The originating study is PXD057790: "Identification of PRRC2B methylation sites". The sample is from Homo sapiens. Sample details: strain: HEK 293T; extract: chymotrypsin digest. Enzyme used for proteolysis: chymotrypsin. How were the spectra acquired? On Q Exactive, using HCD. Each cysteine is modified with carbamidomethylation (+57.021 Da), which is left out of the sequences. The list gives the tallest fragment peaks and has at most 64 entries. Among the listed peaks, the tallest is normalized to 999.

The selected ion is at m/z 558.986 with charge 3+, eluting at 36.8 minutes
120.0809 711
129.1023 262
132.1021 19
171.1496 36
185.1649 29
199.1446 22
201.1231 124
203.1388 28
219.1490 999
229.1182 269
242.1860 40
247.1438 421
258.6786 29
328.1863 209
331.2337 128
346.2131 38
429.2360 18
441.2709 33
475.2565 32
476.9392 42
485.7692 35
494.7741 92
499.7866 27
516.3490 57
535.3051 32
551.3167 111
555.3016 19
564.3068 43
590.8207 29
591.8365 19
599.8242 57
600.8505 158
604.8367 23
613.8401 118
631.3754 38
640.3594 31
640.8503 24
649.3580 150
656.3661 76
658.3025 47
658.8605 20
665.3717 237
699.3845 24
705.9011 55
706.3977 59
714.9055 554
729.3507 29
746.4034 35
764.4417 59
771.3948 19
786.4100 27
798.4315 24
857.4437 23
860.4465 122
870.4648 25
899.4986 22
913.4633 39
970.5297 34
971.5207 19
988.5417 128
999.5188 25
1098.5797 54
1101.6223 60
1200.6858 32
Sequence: FVVEVIKNDDGKKAL [99%]
Chemical formula: C76H127N19O23; Matched intensity: 80%; Cleavages seen: 13 of 14; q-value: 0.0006; Protein match: Complement component 1 Q subcomponent-binding protein, mitochondrial (C1QBP, Q07021); Position in protein: 168-182; Observed mass: 1673.936 Da; Cleavage: one end was not made by the enzyme; Residues the ladder does not order: G11-K12
Annotated peaks:
y1+ 132.10
y2+ 203.14
y3+ 331.23
y5+ 516.35
y5++ 258.68
y6+ 631.38
y7+ 746.40
y8+ 860.45
y9+ 988.54
y9++ 494.77
y10+ 1101.62
y10++ 551.32
y11+ 1200.69
y11++ 600.85
y12++ 665.37
y13++ 714.91
y13+++ 476.94
y14++ 764.44
b2+ 247.14
b3+ 346.21
b4+ 475.26
y9-H2O+ 970.53
y9-NH3+ 971.52
y9-H2O++ 485.77
y12-H2O++ 656.37
y13-H2O++ 705.90
y13-NH3++ 706.40
a2+ 219.15
int VV-CO 171.15
int VV 199.14
int VE-CO 201.12
int VE 229.12
int IK 242.19
int VVE 328.19
int VEVI 441.27
Imm-F 120.08